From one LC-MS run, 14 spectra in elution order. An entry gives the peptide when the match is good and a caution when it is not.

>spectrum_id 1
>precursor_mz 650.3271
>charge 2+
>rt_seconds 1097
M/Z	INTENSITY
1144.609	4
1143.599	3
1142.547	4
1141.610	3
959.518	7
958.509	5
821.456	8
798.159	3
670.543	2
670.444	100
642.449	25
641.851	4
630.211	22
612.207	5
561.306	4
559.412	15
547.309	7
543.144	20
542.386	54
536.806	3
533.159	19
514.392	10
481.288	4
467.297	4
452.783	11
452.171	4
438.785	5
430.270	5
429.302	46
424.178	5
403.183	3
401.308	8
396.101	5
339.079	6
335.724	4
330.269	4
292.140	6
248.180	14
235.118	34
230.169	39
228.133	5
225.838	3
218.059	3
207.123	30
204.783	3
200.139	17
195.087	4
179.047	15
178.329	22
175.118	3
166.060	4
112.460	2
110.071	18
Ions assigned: imm. H at 110.071, y1 at 179.047, int(HG) at 195.087, int(PH-CO) at 207.123, int(GC(cam)) at 218.059, cleaved tag at 230.169, int(PH) at 235.118, int(PHG) at 292.140, a1 at 330.269, b4(2+) at 335.724, y2 at 339.079, y3 at 396.101, a2 at 401.308, b2 at 429.302, int(PHGC(cam)) at 452.171, b6(2+) at 452.783, b7(2+) at 481.288, a3 at 514.392, y4 at 533.159, b3 at 542.386, b8(2+) at 561.306, y5 at 630.211, a4 at 642.449, b4 at 670.444
First choice: K(tmt)ALQPHGC(cam)C(cam)
Reliability: probable, 90%
Close rivals: nothing close
Monoisotopic mass: 1298.6427 Da
Cleavages seen: 7 of 8
Order not shown by the fragments: K1-A2

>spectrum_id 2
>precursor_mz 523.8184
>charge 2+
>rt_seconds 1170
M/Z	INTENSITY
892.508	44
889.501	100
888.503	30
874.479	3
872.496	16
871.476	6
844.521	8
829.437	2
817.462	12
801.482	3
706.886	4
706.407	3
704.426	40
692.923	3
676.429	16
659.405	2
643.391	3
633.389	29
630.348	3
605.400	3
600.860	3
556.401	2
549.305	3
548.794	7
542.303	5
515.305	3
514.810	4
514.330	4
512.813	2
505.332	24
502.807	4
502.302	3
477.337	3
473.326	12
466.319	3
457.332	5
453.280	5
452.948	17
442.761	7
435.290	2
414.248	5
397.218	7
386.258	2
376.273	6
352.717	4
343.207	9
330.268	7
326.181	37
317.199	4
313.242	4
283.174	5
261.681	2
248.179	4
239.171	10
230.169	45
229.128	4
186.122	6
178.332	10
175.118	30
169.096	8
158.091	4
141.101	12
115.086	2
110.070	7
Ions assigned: y1-NH3 at 158.091, y1 at 175.118, y2-NH3 at 229.128, cleaved tag at 230.169, y3-NH3 at 326.181, a1 at 330.268, y3 at 343.207, b4(2+) at 352.717, y4-NH3 at 397.218, y4 at 414.248, a2 at 477.337, b2 at 505.332, precursor-H2O(2+) at 514.810, precursor-NH3(2+) at 515.305, y5 at 542.303, a3 at 605.400, b3 at 633.389, a4 at 676.429, b4 at 704.426, b5 at 801.482
First choice: K(tmt)FQAPAR
Reliability: uncertain, 45%
Close rivals: (tmt)-KFQAPAR (outside chance, 5%); none of these (uncertain, 50%)

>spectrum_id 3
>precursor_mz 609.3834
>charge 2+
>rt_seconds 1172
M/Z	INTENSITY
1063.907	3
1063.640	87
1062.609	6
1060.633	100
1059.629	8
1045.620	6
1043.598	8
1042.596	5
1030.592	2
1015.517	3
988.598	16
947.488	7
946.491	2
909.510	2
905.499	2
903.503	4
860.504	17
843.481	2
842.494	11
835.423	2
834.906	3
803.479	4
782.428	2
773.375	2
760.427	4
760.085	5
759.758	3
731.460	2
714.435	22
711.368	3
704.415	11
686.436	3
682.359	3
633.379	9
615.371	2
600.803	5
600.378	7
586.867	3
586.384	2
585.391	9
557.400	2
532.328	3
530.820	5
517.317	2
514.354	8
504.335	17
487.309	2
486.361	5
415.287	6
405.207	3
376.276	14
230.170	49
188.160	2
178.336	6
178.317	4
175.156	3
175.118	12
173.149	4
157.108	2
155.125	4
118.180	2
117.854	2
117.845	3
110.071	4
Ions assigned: cleaved tag at 230.170, y1 at 376.276, b2 at 415.287, a3 at 486.361, y2-NH3 at 487.309, y2 at 504.335, b3 at 514.354, a4 at 557.400, b4 at 585.391, precursor-H2O(2+) at 600.378, y3-H2O at 615.371, y3 at 633.379, a5 at 686.436, y4 at 704.415, b5 at 714.435, y5 at 803.479, b6 at 842.494, y6-NH3 at 843.481, y6 at 860.504
First choice: (tmt)-KGVAEQK(tmt)
Reliability: favoured, 65%
Close rivals: K(tmt)GVAEQK(tmt) (outside chance, 25%)

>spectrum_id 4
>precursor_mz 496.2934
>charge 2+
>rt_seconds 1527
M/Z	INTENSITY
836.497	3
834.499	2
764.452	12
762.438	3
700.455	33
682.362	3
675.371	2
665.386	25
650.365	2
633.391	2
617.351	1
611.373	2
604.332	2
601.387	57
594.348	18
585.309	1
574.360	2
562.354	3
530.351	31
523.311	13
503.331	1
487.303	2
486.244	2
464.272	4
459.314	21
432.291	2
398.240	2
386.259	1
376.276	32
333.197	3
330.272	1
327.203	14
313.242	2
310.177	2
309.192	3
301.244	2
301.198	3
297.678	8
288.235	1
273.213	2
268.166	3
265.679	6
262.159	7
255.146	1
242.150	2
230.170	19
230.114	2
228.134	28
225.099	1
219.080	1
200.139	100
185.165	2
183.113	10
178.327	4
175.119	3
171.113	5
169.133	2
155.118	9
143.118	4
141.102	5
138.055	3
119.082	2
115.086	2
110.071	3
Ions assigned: int(VA-CO) at 143.118, int(VA) at 171.113, a2 at 200.139, int(AM(ox)) at 219.080, b2 at 228.134, cleaved tag at 230.170, int(VAA) at 242.150, y4-CH4SO(2+) at 301.198, b3-H2O at 309.192, b3-NH3 at 310.177, b3 at 327.203, y4(2+) at 333.197, y1 at 376.276, b4 at 398.240, y2-CH4SO at 459.314, y2 at 523.311, y3-CH4SO at 530.351, y3 at 594.348, y4-CH4SO at 601.387, y4 at 665.386, y5-CH4SO at 700.455, y5 at 764.452
First choice: NIVAAM(ox)K(tmt)
Reliability: secure, 98%
Close rivals: nothing close
Monoisotopic mass: 990.5735 Da
Cleavages seen: 5 of 6
Order not shown by the fragments: N1-I2

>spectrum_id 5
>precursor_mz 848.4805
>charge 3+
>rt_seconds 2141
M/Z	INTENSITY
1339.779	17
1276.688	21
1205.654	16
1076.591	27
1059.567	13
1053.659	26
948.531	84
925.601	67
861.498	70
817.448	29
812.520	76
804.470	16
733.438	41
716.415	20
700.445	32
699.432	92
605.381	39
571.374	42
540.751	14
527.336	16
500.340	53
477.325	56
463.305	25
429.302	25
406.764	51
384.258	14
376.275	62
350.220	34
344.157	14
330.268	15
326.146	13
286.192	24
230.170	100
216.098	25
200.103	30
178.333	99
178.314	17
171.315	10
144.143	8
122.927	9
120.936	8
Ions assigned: int(AQ) at 200.103, int(QS) at 216.098, cleaved tag at 230.170, b4(2+) at 286.192, int(QSQ-H2O) at 326.146, a1 at 330.268, int(QSQ) at 344.157, b5(2+) at 350.220, y1 at 376.275, b6(2+) at 406.764, b2 at 429.302, b7(2+) at 463.305, y2 at 477.325, b3 at 500.340, b8(2+) at 527.336, b4 at 571.374, y3 at 605.381, b5 at 699.432, y4-NH3 at 716.415, y4 at 733.438, y5 at 804.470, b6 at 812.520, y6 at 861.498, b7 at 925.601, y7 at 948.531, b8 at 1053.659, y8-NH3 at 1059.567, y8 at 1076.591, b11 at 1339.779
First choice: K(tmt)AAAQLLQSQAQQSGAQQTK(tmt)
Reliability: secure, 98%
Close rivals: nothing close
Monoisotopic mass: 2542.4233 Da
Cleavages seen: 16 of 19
Order not shown by the fragments: K1-A2, S9-A11

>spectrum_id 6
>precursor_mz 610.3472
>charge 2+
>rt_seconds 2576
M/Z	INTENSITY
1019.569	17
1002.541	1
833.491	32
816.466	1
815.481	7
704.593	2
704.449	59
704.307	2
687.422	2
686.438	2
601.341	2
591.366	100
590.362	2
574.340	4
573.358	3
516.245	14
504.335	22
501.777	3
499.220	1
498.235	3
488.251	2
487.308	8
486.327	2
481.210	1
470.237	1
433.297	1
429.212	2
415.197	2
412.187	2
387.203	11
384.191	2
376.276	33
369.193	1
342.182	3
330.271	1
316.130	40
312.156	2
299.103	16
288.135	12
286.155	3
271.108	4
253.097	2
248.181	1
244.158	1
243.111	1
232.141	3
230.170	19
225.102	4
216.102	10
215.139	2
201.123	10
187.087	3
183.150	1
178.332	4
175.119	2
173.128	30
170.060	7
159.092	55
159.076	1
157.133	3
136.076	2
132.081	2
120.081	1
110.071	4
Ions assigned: imm. W at 159.092, a2 at 173.128, b2 at 201.123, cleaved tag at 230.170, int(VW) at 286.155, int(WE-CO) at 288.135, int(WE) at 316.130, b3-H2O at 369.193, y1 at 376.276, b3 at 387.203, int(VWE) at 415.197, int(WEI) at 429.212, y2-H2O at 486.327, y2-NH3 at 487.308, a4 at 488.251, b4-H2O at 498.235, y6-NH3(2+) at 501.777, y2 at 504.335, b4 at 516.245, y3-H2O at 573.358, y3-NH3 at 574.340, y3 at 591.366, precursor-H2O(2+) at 601.341, y4-H2O at 686.438, y4-NH3 at 687.422, y4 at 704.449, y5-H2O at 815.481, y5-NH3 at 816.466, y5 at 833.491, y6-NH3 at 1002.541, y6 at 1019.569
First choice: TVWEISQK(tmt)
Reliability: secure, 99%
Close rivals: nothing close
Monoisotopic mass: 1218.6811 Da
Cleavages seen: 6 of 7
Order not shown by the fragments: T1-V2

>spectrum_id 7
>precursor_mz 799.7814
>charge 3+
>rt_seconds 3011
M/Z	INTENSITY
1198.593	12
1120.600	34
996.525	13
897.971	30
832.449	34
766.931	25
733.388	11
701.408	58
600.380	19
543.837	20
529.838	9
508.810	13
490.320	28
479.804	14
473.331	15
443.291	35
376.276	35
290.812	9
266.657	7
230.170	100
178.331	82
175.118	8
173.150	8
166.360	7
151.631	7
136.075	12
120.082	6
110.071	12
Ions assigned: cleaved tag at 230.170, y1 at 376.276, b4(2+) at 479.804, y2 at 490.320, b5(2+) at 543.837, b6(2+) at 600.380, b8(2+) at 701.408, b9(2+) at 766.931, b10(2+) at 832.449, b11(2+) at 897.971, y6 at 996.525, y8 at 1198.593
First choice: (tmt)-KNK(tmt)EQLSDMMMINK(tmt)
Reliability: favoured, 80%
Close rivals: K(tmt)NK(tmt)EQLSDMMMINK(tmt) (outside chance, 20%)

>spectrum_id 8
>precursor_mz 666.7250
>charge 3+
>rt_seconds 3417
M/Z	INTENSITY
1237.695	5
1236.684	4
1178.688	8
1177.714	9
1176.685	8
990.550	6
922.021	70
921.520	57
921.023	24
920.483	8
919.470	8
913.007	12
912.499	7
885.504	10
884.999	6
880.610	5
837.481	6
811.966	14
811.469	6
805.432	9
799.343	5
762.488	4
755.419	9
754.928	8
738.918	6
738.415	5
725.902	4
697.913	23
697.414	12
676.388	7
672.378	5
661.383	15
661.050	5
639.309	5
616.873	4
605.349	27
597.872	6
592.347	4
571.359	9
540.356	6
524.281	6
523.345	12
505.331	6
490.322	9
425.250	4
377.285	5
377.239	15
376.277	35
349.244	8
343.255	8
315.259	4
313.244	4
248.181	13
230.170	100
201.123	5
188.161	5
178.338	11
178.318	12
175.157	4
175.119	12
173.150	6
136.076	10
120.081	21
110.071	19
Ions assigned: imm. F at 120.081, cleaved tag at 230.170, a1 at 349.244, y1 at 376.277, b1 at 377.239, b2 at 490.322, y2-H2O at 505.331, y2 at 523.345, y5(2+) at 540.356, b3 at 605.349, precursor-NH3(3+) at 661.050, b4 at 676.388, y8(2+) at 697.414, b9(2+) at 738.415, b9(2+) 13C at 738.918, y9(2+) at 754.928, b5 at 805.432, y10(2+) at 811.469, y3 at 880.610, b6 at 919.470
First choice: (tmt)-FLN(deam)AENAQK(tmt)FK(tmt)
Reliability: secure, 99%
Close rivals: nothing close
Monoisotopic mass: 1997.1554 Da
Cleavages seen: 9 of 10
Order not shown by the fragments: A7-Q8

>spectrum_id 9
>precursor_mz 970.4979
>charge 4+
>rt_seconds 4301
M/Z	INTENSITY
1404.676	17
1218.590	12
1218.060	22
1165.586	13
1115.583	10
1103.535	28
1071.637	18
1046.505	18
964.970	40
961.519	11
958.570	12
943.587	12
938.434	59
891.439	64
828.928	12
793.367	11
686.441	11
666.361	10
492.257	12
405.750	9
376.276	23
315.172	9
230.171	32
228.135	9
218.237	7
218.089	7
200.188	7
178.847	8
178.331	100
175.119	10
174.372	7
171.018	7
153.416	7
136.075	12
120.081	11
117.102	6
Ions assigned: imm. F at 120.081, imm. Y at 136.075, y1 at 175.119, b2 at 228.135, cleaved tag at 230.171, b3 at 315.172, y4 at 492.257, int(SLK(tmt)Q) at 686.441, y13(2+) at 793.367, y15(2+) at 891.439, b7 at 943.587, y16(2+) at 964.970, y17(2+) at 1046.505, b8 at 1071.637, y18(2+) at 1103.535, y23(2+) at 1404.676
First choice: LNSASLK(tmt)QPYITQNYFPVGTVVEYEC(cam)RPGYR
Reliability: probable, 90%
Close rivals: nothing close
Monoisotopic mass: 3877.9664 Da
Cleavages seen: 11 of 30
Order not shown by the fragments: L1-N2, A4-K7, P9-Q13, P17-V18, G19-R27, P28-Y30

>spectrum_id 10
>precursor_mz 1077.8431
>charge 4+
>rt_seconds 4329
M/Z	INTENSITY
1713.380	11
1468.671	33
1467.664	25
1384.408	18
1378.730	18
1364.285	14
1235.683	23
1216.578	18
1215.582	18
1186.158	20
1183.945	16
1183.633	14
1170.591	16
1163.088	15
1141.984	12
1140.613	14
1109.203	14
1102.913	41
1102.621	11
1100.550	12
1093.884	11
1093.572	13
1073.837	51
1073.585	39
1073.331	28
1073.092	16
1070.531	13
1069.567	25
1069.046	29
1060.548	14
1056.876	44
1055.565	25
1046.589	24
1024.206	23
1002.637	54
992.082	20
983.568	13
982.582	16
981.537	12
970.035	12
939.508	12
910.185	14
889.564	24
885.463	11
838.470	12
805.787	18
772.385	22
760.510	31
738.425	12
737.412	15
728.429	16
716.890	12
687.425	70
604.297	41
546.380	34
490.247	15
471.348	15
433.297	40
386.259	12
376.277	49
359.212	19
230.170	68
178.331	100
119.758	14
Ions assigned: cleaved tag at 230.170, b1 at 359.212, y1 at 376.277, y2 at 433.297, b2 at 490.247, y3 at 546.380, b3 at 604.297, y5 at 760.510, b5 at 772.385, b6 at 885.463, y6 at 889.564, y13-NH3(2+) at 983.568, y13(2+) at 992.082, y7 at 1002.637, y21(3+) at 1046.589, b8 at 1055.565, b22(3+) at 1069.567, precursor-H2O(4+) at 1073.092, precursor-NH3(4+) at 1073.331, precursor-NH3(4+) 13C at 1073.585, precursor-NH3(4+) 13C2 at 1073.837, b17(2+) at 1163.088, b9 at 1170.591, y18(2+) at 1364.285
First choice: (tmt)-EMNPALGIDC(cam)LHK(tmt)GTNDMK(tmt)QQHVIETLIGK(tmt) selected as M+1
Reliability: secure, 99%
Close rivals: nothing close
Monoisotopic mass: 4306.3411 Da
Cleavages seen: 16 of 29
Order not shown by the fragments: P4-A5, G7-I8, C10-H12, K13-D17, M18-H22, T26-L27

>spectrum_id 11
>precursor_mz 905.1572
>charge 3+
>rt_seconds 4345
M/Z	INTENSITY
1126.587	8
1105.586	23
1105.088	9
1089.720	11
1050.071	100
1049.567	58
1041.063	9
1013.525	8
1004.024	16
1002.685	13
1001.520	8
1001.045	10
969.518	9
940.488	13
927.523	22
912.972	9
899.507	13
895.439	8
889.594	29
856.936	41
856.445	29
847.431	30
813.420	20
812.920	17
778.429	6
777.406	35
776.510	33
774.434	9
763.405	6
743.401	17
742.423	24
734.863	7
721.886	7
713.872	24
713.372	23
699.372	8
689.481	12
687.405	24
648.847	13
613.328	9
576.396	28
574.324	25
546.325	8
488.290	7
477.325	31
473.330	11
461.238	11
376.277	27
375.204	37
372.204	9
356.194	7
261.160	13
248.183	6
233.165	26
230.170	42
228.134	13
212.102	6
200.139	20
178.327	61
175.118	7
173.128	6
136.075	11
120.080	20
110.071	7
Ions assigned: imm. F at 120.080, imm. Y at 136.075, cleaved tag at 230.170, a2 at 233.165, b2 at 261.160, int(NLQ) at 356.194, b3 at 375.204, y1 at 376.277, b4 at 488.290, y8(2+) at 742.423, y6 at 940.488, y13(2+) at 1001.045, y14-NH3(2+) at 1041.063, y14(2+) at 1049.567, y14(2+) 13C at 1050.071, y15-NH3(2+) at 1105.088, b17(2+) at 1105.586, y7 at 1126.587
First choice: FINLQPSTLTDK(tmt)WYGESQK(tmt)
Reliability: secure, 99%
Close rivals: nothing close
Monoisotopic mass: 2712.4529 Da
Cleavages seen: 10 of 18
Order not shown by the fragments: F1-I2, S7-D11, Y14-S17

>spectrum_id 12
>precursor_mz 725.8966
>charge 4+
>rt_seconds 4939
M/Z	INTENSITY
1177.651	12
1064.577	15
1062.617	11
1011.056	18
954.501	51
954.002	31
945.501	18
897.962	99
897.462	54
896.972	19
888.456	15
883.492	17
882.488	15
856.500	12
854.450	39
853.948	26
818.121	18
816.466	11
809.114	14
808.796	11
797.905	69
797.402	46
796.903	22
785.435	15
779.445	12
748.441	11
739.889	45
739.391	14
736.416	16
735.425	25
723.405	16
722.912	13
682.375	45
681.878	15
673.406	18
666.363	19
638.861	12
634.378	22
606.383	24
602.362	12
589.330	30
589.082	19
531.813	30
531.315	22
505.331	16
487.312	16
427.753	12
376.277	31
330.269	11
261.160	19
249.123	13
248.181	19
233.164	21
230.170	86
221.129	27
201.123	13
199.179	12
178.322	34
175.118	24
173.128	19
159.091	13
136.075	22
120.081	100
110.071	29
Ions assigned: imm. F at 120.081, y1 at 175.118, a2 at 221.129, cleaved tag at 230.170, b2 at 249.123, y7(2+) at 531.315, b3 at 606.383, int(FK(tmt)E) at 634.378, y10(2+) at 681.878, b4 at 735.425, y11(2+) at 739.391, y12(2+) at 796.903, b13-H2O(2+) at 853.948, b13-NH3(2+) at 854.450, b5 at 882.488, b5 13C at 883.492, y14-NH3(2+) at 888.456, y14(2+) at 896.972
First choice: TFK(tmt)EFLLSLDDSVDETEAVK(tmt)R
Reliability: secure, 99%
Close rivals: nothing close
Monoisotopic mass: 2899.5584 Da
Cleavages seen: 10 of 20
Order not shown by the fragments: T1-F2, S8-L9, S12-D14, E15-K20

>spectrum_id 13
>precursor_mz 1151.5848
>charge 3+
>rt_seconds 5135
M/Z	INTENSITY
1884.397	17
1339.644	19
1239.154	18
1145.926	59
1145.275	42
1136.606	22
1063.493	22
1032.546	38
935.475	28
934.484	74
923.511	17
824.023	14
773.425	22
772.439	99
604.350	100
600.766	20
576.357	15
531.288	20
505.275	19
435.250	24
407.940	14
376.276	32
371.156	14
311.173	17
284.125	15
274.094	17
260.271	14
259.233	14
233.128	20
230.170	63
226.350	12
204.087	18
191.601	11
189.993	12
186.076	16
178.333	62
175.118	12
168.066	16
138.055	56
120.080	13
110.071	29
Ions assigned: imm. F at 120.080, cleaved tag at 230.170, int(PDA) at 284.125, int(PNV) at 311.173, int(PDAS) at 371.156, y1 at 376.276, b3 at 505.275, a4 at 576.357, b4 at 604.350, b6 at 772.439, y6 at 934.484, b8 at 1032.546, y9 at 1339.644
First choice: (tmt)-STSVPAPYISVTPDASPNVFEEPESNMK(tmt) selected as M+1
Reliability: probable, 90%
Close rivals: nothing close
Monoisotopic mass: 3450.7270 Da
Cleavages seen: 7 of 27
Order not shown by the fragments: S1-S3, P5-A6, P7-Y8, I9-V19, F20-E22, P23-M27

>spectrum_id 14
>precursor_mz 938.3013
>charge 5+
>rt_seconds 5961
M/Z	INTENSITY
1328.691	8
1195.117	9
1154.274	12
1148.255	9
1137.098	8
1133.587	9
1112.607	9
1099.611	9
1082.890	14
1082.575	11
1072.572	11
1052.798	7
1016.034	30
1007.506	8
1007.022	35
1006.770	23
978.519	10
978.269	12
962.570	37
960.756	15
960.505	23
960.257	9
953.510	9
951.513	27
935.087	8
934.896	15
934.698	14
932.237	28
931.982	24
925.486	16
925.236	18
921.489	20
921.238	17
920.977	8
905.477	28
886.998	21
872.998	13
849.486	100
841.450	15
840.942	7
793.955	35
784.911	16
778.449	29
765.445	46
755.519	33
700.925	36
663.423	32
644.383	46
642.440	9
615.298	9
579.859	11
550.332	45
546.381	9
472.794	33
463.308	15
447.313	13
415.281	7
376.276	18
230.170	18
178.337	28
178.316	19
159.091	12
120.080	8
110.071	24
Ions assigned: imm. H at 110.071, imm. W at 159.091, cleaved tag at 230.170, y1 at 376.276, b3(2+) at 415.281, y2 at 463.308, b4(2+) at 472.794, y3 at 550.332, b6(2+) at 579.859, b7(2+) at 644.383, y4 at 663.423, b8(2+) at 700.925, b9(2+) at 765.445, y5 at 778.449, b10(2+) at 793.955, y13-NH3(2+) at 841.450, y6 at 849.486, b11(2+) at 886.998, precursor-NH3(5+) at 934.698, precursor-NH3(5+) 13C at 934.896, b12(2+) at 951.513, y7 at 962.570, b13-H2O(2+) at 1007.022, b13(2+) at 1016.034, b14(2+) at 1072.572, b15(2+) at 1137.098
First choice: (tmt)-K(tmt)IEDLTELEGWEELEDNEK(tmt)EQITQHIADLSSK(tmt) selected as M+1
Reliability: secure, 98%
Close rivals: nothing close
Monoisotopic mass: 4685.4735 Da
Cleavages seen: 19 of 31
Order not shown by the fragments: K1-E3, L5-T6, D16-H25

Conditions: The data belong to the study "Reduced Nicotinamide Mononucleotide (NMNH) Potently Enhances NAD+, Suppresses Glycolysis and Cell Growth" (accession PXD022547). The sample material stems from Homo sapiens. Recorded for this sample: material: cultured cells. Protease for the digest: trypsin. Recorded with HCD fragmentation (instrument: Orbitrap Fusion Lumos).